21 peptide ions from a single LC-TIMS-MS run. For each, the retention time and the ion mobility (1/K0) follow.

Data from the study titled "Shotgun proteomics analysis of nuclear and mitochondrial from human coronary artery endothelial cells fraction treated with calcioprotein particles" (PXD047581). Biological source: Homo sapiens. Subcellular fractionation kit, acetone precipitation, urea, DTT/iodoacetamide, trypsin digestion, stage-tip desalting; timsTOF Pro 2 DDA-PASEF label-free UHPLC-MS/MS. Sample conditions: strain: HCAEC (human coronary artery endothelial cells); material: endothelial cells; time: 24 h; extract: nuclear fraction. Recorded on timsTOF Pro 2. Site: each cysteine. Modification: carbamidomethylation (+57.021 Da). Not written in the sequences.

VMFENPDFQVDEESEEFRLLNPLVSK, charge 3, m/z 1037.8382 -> 1/K0 1.078, RT 50.3 min
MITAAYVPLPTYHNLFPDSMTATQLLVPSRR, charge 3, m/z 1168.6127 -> 1/K0 1.137, RT 50.3 min
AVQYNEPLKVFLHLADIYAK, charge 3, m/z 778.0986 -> 1/K0 1.007, RT 50.6 min
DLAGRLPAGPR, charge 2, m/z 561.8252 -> 1/K0 0.869, RT 16.8 min
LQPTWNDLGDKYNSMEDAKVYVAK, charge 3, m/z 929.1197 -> 1/K0 1.060, RT 33.0 min
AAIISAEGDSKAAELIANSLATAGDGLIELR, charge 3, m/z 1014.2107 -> 1/K0 1.112, RT 51.9 min
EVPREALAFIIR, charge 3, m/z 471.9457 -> 1/K0 0.761, RT 38.1 min
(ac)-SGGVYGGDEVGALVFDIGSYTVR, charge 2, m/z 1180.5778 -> 1/K0 1.278, RT 53.4 min
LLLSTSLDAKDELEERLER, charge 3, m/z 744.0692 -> 1/K0 1.006, RT 36.4 min
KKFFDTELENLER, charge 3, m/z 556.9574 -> 1/K0 0.816, RT 26.3 min
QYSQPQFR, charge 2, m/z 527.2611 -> 1/K0 0.839, RT 12.0 min
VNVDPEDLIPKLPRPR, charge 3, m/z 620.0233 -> 1/K0 0.890, RT 38.8 min
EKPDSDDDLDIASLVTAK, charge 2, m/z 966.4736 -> 1/K0 1.123, RT 36.5 min
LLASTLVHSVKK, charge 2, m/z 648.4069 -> 1/K0 0.998, RT 16.1 min
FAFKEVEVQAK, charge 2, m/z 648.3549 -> 1/K0 0.950, RT 21.3 min
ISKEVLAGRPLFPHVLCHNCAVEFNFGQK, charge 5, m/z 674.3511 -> 1/K0 0.952, RT 36.5 min
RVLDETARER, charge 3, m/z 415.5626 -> 1/K0 0.753, RT 7.5 min
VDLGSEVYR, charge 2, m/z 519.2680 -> 1/K0 0.853, RT 19.9 min
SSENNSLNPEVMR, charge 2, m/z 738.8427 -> 1/K0 0.994, RT 17.5 min
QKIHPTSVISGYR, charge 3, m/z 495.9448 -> 1/K0 0.811, RT 12.8 min
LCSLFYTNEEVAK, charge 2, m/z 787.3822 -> 1/K0 1.043, RT 30.3 min